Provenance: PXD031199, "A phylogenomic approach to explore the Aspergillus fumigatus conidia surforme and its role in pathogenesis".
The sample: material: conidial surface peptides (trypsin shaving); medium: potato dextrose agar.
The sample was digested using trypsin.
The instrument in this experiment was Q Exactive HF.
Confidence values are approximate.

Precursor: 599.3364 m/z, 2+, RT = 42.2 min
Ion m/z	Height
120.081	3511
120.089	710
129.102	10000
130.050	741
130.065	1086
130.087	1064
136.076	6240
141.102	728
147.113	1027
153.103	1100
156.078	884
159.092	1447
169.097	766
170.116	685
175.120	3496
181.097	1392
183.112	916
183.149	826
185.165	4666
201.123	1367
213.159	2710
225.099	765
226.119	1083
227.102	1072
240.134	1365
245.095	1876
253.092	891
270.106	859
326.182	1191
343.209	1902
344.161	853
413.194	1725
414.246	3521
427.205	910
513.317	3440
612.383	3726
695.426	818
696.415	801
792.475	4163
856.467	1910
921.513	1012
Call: VIEPM[+15.9949]VVAPAR - 50%; else VLEPM[+15.9949]VVAPAR - 50%
These differ only by I and L, which have the same mass.
Peak assignments (first sequence):
175.120: y1
185.165: a2
213.159: b2
240.134: int(APA)
326.182: y3-NH3
343.209: y3
344.161: int(PM[+15.9949]V)
414.246: y4
513.317: y5
612.383: y6
792.475: y8-CH4SO
856.467: y8
921.513: y9-CH4SO